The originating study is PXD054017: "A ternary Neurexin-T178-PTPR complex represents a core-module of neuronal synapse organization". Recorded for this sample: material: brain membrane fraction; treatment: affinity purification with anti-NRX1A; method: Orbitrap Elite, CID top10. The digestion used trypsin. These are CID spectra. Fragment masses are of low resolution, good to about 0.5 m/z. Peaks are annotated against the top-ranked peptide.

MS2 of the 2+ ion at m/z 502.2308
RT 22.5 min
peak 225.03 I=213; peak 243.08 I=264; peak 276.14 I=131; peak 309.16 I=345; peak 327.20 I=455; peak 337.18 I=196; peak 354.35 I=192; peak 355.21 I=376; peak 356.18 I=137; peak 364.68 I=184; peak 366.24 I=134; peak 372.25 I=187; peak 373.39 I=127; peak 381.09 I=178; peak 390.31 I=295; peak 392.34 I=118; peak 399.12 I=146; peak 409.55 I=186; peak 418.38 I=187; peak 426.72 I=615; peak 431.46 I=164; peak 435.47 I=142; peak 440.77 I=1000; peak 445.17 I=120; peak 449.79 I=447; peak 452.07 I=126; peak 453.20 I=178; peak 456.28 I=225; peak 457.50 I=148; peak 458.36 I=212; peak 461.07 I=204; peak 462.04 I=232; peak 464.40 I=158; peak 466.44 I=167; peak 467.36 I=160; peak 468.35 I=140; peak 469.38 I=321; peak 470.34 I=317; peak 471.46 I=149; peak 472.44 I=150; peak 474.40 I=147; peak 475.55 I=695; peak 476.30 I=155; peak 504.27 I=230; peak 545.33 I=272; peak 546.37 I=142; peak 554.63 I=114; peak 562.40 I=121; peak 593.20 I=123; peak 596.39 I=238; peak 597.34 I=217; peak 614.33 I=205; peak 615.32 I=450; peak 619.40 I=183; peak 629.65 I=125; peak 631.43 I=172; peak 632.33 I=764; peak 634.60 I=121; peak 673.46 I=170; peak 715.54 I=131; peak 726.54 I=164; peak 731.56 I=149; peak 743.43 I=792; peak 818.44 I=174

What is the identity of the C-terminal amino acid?
Serine, i.e. S.

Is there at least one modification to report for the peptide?
No, nothing to report.

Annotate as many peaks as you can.
243.08,y2
355.21,b4-17
366.24,y6(2+)
372.25,b4
390.31,y3
449.79,b8(2+)
504.27,y4
614.33,b6
632.33,y5
743.43,b7-18
818.44,y7

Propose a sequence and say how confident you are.
QGSVQNFHS, 99%

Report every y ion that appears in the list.
y2, y3, y4, y5, y6 and y7.